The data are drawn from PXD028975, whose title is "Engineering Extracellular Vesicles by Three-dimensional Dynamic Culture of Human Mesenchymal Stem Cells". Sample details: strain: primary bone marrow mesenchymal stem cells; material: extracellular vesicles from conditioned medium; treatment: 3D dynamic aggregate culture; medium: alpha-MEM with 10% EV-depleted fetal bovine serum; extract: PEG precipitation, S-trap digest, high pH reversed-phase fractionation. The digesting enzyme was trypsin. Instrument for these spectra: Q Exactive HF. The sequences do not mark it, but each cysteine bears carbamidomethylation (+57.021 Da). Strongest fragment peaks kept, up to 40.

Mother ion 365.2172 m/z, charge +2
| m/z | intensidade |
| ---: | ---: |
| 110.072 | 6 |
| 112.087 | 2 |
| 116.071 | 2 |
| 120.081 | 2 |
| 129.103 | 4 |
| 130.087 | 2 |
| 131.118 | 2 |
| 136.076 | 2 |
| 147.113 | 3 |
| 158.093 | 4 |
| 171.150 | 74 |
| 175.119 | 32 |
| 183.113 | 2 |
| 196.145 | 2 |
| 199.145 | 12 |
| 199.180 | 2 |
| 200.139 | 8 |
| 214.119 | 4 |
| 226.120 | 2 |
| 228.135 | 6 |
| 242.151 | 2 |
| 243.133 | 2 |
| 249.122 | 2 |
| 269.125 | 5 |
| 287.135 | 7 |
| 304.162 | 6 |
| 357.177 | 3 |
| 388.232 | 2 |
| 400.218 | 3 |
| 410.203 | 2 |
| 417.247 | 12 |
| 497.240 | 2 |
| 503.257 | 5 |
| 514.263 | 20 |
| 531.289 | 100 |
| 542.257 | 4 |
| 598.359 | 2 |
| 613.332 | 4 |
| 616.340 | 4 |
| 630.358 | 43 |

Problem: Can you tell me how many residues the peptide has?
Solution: Residue count: 9.

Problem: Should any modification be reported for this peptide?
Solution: None.

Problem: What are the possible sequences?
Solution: VVGGGGVGK
Assignment confidence: 98%

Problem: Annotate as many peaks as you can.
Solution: 129.103: y1-H2O | 130.087: y1-NH3 | 147.113: y1 | 171.150: a2 | 199.145: b2 | 214.119: internal VGG | 400.218: y5-NH3 | 417.247: y5 | 514.263: y7-NH3 | 531.289: y7 | 613.332: y8-NH3 | 630.358: y8

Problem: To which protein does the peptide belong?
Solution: Ras-related protein R-Ras2 (RRAS2, P62070), residues 19 to 27 (shared; other genes: 1).

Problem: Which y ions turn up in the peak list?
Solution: y1, y5, y7 and y8.